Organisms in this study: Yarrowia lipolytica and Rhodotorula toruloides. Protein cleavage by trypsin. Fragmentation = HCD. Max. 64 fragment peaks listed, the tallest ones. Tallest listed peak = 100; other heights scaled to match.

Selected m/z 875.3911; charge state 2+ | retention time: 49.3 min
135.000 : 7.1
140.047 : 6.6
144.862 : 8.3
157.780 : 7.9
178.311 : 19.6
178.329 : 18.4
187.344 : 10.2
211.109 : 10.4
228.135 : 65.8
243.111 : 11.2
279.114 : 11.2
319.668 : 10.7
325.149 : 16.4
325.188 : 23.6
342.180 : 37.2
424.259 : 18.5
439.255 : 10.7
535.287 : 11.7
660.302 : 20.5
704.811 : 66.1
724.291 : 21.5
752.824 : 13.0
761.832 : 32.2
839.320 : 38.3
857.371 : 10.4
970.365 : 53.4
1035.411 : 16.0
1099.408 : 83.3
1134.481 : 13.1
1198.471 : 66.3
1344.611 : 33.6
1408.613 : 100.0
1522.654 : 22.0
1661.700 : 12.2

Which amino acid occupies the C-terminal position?
Arginine, i.e. R.

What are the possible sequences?
1. VQNPIVEMDGDEM[Oxidation]TR (firm, 99%)

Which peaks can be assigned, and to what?
y6: 724.291
y7 +D: 839.320
y8 +M: 970.365
y9 +E: 1099.408
y10 +V: 1198.471
y12 +PI: 1408.613
y12(2+): 704.811
y13 +N: 1522.654
y13(2+): 761.832
b2 +VQ: 228.135
b3 +N: 342.180
y6-64: 660.302
y9-64: 1035.411
y10-64: 1134.481
y12-64: 1344.611
y13-18(2+): 752.824
b2-17: 211.109
b3-17: 325.149
b5-17: 535.287
int QN: 243.111
int NPI: 325.188
int NPIV: 424.259
int PIVE: 439.255

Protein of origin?
isocitrate dehydrogenase (NADP(+)) (Rt10032_c14g5356, A0A511KLT1, Rhodotorula toruloides), residues 112 to 126; the same sequence is also encoded elsewhere (other genes: 3).

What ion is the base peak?
For m/z 1408.613, the assignment is y12: the last 12 residues (PIVEMDGDEMTR), charge 1+.

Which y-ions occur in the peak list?
y6, y7, y8, y9, y10, y12 and y13.

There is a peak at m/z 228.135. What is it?
The peak at m/z 228.135 belongs to b2, i.e. the first 2 residues (VQ), charge 1+.